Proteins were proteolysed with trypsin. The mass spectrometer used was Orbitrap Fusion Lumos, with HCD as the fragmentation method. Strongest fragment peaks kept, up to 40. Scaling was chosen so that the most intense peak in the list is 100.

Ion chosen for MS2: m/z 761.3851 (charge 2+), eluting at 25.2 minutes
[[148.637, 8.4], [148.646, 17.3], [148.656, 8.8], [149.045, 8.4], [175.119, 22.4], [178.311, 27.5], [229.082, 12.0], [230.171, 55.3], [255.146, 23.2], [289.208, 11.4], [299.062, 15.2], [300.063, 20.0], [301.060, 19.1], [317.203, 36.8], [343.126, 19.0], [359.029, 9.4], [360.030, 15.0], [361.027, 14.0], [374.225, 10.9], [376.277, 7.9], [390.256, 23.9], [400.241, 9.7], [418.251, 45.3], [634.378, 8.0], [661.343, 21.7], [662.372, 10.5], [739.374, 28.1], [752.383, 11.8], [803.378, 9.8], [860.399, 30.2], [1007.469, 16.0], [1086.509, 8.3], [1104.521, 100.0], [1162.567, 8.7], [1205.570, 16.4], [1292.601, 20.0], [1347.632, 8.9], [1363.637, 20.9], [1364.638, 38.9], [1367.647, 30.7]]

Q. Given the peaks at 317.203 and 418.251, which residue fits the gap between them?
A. Gap: 101.048 | Match: threonine (T) | Residue mass: 101.048

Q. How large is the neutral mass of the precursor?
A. Applying (m/z − 1.00728) × 2 yields 1520.756 Da.

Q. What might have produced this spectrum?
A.
- [TMT6plex]-STPFGGGGGGTGGQR | 99%

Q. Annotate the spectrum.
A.
175.12  y1
230.17  intact tag
289.21  a1
317.20  b1
390.26  a2
400.24  b2-H2O
418.25  b2
634.38  a4
662.37  b4
752.38  parent-H2O++
803.38  y10
860.40  y11
1007.47  y12
1086.51  y13-H2O
1104.52  y13
1162.57  b12
1205.57  y14

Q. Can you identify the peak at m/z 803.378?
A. m/z 803.378 is y10: the last 10 residues (GGGGGTGGQR), charge 1+.

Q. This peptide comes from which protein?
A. (thale cress) hypothetical protein (At4g28480, A0A178V4Q1), residues 118 to 132.